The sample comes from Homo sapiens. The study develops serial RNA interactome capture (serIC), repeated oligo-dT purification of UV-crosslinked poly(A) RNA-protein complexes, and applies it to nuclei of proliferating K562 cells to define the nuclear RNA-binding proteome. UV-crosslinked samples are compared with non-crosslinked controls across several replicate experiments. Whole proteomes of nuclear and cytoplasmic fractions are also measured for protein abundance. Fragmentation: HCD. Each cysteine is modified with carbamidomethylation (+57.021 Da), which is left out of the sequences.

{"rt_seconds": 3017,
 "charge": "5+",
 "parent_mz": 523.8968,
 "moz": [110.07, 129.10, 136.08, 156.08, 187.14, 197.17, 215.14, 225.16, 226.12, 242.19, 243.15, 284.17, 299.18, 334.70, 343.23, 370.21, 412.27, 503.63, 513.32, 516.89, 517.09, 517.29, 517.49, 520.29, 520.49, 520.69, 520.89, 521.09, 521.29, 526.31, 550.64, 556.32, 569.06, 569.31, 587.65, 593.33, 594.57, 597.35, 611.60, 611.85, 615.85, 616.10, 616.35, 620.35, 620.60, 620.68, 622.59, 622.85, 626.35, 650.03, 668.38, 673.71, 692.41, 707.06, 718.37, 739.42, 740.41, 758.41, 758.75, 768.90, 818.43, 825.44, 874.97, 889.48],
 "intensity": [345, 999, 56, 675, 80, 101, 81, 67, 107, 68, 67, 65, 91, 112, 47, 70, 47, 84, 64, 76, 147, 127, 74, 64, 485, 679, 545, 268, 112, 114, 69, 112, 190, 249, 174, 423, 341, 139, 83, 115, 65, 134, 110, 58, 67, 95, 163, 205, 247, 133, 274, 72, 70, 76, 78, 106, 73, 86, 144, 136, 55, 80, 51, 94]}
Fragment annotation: 156.08 y1, 284.17 y2, 412.27 y3, 526.31 y4, 597.35 y5, 299.18 y5²⁺, 668.38 y6, 334.70 y6²⁺, 739.42 y7, 370.21 y7²⁺, 758.41 y21³⁺, 242.19 b2, 343.23 b3, 550.64 b15³⁺, 889.48 b16²⁺, 593.33 b16³⁺, 626.35 b17³⁺, 650.03 b18³⁺, 673.71 b19³⁺, 225.16 b2-NH3, 520.29 parent-H2O⁵⁺, 520.49 parent-NH3⁵⁺, 110.07 Imm-H, 520.69 parent-NH3⁵⁺+i, 520.89 parent-NH3⁵⁺+2i, 521.09 parent-NH3⁵⁺+3i, 758.75 y21³⁺+i
Possible sequences: {"KLTPQGQRDLDRIAGQVAAANKKH": 0.99}
Chemical formula: C111H191N39O34 | Theoretical neutral mass: 2614.4416 Da | Precursor error: +2.3 ppm | Share of listed intensity explained: 53% | Protein match: Small ribosomal subunit protein eS19 (RPS19, P39019) | Location: 122-145 | Residues whose order the peaks leave open: K1-L2, P4-G15